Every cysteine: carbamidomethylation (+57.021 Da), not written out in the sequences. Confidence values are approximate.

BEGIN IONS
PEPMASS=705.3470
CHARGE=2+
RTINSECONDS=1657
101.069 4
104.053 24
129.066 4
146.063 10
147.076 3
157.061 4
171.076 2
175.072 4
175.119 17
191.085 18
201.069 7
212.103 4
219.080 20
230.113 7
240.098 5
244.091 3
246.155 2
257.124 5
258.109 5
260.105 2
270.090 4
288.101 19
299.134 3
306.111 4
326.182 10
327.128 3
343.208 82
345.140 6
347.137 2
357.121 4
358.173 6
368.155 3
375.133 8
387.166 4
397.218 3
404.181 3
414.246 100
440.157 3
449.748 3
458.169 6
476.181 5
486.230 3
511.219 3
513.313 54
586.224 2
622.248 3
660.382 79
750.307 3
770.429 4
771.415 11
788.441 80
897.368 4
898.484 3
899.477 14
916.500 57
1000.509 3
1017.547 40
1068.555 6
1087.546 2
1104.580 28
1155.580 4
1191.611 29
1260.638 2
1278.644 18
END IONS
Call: MSSSTQQFVAPAR (confidence 99%)
Formula: C59H96N18O20S; Monoisotopic mass: 1408.6769 Da; Bonds covered: 12 of 12; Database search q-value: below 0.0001; Order taken from the database: none
Peak identities:
414.246,y4
343.208,y3
788.441,y7
660.382,y6
916.500,y8
513.313,y5
1017.547,y9
1191.611,y11
1104.580,y10
104.053,imm M
219.080,b2
288.101,b3-H2O
1278.644,y12
191.085,a2
175.119,y1
899.477,y8-NH3
771.415,y7-NH3
326.182,y3-NH3
375.133,b4-H2O
230.113,int. TQ
201.069,b2-H2O
358.173,int. TQQ
257.124,int. QQ
476.181,b5-H2O
306.111,b3
897.368,b8
212.103,int. TQ-H2O
157.061,int. SS-H2O
175.072,int. SS
397.218,y4-NH3
750.307,b7
622.248,b6
147.076,int. SS-CO
246.155,y2
1087.546,y10-NH3
1260.638,y12-H2O

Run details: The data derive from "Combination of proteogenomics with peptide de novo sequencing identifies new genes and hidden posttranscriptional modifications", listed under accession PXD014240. The sample was sourced from Sordaria macrospora. Digestion enzyme: trypsin.